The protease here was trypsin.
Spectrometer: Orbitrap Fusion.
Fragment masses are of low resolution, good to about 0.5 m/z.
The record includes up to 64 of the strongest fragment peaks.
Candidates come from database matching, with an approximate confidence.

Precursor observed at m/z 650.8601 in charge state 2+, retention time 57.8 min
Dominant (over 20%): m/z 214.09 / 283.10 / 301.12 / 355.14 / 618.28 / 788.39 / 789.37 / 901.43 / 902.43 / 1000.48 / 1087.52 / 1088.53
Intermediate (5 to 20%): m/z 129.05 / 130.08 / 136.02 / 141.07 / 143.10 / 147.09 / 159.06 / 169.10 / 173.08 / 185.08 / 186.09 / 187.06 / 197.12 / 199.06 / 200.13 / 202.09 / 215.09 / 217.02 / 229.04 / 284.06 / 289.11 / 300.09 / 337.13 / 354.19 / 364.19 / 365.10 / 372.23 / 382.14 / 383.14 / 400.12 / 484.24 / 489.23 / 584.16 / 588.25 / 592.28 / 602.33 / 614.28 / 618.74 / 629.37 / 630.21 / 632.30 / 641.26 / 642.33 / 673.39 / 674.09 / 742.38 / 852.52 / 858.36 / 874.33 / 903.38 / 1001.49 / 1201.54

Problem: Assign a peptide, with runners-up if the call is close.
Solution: VNSVIDAIAEAAK
Assignment confidence: near certain

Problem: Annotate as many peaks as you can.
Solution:
mz,ion
129.05,y1-H2O
147.09,y1
197.12,b2-NH3
214.09,b2
283.10,b3-H2O
289.11,y3
301.12,b3
337.13,y7++
372.23,a4
382.14,b4-H2O
383.14,b4-NH3
400.12,b4
489.23,y5
602.33,y6
673.39,y7
788.39,y8
789.37,y8 iso1
901.43,y9
902.43,y9 iso1
1000.48,y10
1001.49,y10 iso1
1087.52,y11
1088.53,y11 iso1
1201.54,y12

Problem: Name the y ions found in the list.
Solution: y1, y3, y5, y6, y7, y8, y9, y10, y11 and y12.

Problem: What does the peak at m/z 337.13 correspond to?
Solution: Identity of m/z 337.13: y7++ - the last 7 residues (AIAEAAK), charge 2+.

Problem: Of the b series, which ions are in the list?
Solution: b2, b3 and b4.

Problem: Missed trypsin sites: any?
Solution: Zero missed sites.